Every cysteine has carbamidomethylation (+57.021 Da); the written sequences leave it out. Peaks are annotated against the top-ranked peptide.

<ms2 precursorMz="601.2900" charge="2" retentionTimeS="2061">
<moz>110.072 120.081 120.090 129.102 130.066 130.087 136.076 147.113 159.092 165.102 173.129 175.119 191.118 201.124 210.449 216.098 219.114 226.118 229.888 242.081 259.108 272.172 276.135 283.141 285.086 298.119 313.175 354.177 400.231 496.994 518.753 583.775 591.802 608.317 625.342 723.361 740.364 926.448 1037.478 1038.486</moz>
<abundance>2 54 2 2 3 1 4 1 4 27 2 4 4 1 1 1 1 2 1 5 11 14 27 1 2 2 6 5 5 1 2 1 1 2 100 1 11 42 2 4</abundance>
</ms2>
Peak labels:
y1 +R 175.119
y2 +P 272.172
y3 +Q 400.231
y5 +PQ 625.342
y5^2 313.175
y6 +D 740.364
y7 +W 926.448
b2 +FQ 276.135
y5-NH3 608.317
y8-NH3 1037.478
y8-H2O^2 518.753
b2-NH3 259.108
int PQ 226.118
int PQQ 354.177
imm(F) 120.081
imm(W) 159.092
Assignment: FQWDPQQPR 99%
Monoisotopic mass: 1200.5676 Da; Error: -1.8 ppm; Explained intensity: 80%; Bonds covered: 6 of 8; Species: Homo sapiens

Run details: The sample comes from Homo sapiens. Acquired with HCD fragmentation.